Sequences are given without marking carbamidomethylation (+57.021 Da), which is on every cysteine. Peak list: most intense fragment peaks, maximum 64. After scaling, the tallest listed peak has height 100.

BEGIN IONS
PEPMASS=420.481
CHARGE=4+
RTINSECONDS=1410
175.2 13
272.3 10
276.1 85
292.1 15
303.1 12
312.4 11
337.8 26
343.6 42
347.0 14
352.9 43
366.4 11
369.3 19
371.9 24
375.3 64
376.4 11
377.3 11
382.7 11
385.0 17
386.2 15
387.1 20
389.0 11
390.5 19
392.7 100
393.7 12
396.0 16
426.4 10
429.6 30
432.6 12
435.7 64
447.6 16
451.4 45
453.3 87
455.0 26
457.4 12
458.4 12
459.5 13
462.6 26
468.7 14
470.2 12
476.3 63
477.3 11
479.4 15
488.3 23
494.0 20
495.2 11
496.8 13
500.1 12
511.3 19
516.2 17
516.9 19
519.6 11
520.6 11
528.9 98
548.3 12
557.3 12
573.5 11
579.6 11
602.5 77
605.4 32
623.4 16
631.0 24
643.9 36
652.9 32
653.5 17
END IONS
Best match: no peptide assigned
Neutral mass: 1677.895 Da

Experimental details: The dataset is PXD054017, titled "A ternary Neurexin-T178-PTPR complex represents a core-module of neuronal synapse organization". The study covers Mus musculus and Rattus norvegicus. Conditions of this sample: material: brain membrane fraction; treatment: affinity purification with anti-RTN4R; method: Orbitrap Elite, CID top10. Proteins were subjected to digestion with trypsin. MS2 resolution: low (0.5 m/z tolerance).